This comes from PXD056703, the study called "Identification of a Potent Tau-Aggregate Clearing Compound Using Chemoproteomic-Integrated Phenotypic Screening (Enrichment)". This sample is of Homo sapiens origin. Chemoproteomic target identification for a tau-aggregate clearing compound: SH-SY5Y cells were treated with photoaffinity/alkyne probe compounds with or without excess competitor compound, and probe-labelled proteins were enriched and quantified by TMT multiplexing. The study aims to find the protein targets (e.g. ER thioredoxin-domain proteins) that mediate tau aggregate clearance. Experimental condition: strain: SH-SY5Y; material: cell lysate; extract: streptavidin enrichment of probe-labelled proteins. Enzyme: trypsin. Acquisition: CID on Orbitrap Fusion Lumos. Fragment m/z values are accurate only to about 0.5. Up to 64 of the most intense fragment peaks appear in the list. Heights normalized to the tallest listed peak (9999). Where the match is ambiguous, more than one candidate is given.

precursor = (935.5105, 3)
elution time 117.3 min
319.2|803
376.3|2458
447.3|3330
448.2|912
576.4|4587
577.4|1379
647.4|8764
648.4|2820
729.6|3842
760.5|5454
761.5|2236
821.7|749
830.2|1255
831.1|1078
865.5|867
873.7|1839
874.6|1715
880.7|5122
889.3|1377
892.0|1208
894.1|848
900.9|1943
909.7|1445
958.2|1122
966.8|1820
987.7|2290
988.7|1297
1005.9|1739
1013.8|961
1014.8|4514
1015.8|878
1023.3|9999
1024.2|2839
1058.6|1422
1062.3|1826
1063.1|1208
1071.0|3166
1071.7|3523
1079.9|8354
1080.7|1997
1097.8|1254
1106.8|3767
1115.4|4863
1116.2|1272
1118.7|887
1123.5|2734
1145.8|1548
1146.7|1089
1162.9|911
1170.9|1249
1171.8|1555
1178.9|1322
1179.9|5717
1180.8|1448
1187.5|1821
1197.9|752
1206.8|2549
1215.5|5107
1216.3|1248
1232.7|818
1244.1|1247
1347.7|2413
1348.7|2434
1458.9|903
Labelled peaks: y1 at 376.3, y2 at 447.3, y3 at 576.4, y4 at 647.4, y5 at 760.5, y6 at 873.7, y7 at 987.7, y8 at 1058.6, y9 at 1145.8, y12^2 at 729.6, y17^2 at 1123.5, y18^2 at 1187.5, y19^2 at 1244.1, b3 at 319.2, b9 at 1232.7, b10 at 1347.7, b15^2 at 909.7, b16^2 at 966.8, b19^2 at 1115.4, b20^2 at 1179.9, b21^2 at 1215.5, b13-H2O^2 at 821.7, y15^2 or b17^2 at 1023.3, y16^2 or b18^2 at 1079.9, y2+i at 448.2, y3+i at 577.4, y4+i at 648.4, y5+i at 761.5, y7+i at 988.7, y9+i at 1146.7, b10+i at 1348.7
Interpretation: NGFIQSLK(tmt)DDPSQSANLLAEAK(tmt)
Estimated probability: 0.99
PTMs: a TMT 6/10/11-plex tag on K8 and a TMT 6/10/11-plex tag on K22
Calculated monoisotopic mass: 2803.5122 Da
Share of listed intensity explained: 62%
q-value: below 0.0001
From protein: Immunoglobulin G-binding protein A (spa, P38507)
Organism: Staphylococcus aureus
Observed mass: 2803.510 Da
Order not shown by the fragments: N1-F3, S6-D9, P11-Q13